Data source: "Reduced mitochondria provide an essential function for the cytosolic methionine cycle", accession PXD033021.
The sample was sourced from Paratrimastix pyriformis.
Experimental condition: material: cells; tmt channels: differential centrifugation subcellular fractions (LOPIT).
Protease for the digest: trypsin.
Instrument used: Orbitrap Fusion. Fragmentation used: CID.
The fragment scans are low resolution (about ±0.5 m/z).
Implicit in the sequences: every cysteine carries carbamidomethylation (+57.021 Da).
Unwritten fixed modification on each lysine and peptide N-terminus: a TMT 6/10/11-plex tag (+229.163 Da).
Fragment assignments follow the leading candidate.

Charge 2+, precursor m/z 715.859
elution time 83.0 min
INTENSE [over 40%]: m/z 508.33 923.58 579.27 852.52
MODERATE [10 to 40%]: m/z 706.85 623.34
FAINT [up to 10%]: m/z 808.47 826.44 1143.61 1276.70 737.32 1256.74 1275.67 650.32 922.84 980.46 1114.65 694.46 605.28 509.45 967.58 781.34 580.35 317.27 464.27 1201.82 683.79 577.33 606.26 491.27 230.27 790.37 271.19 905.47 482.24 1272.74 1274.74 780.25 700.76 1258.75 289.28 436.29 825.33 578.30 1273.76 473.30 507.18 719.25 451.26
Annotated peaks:
y2-NH3	271.19
b1	317.27
b2	464.27
y4-NH3	491.27
y4	508.33
y4 M+1	509.45
b3	579.27
b3 M+1	580.35
y5-H2O	605.28
y5	623.34
b4	650.32
y6	694.46
p-H2O++	706.85
b5	737.32
y7	781.34
b6-H2O	790.37
b6	808.47
y8	852.52
b7	923.58
y9	967.58
b8	980.46
y10	1114.65
b9	1143.61
b10	1256.74
Leading candidate: SFDASAN(deam)GYIR
Est. probability: 99%
Theoretical neutral mass: 1429.7040 Da | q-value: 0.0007 | Order not fixed by the main ion series: none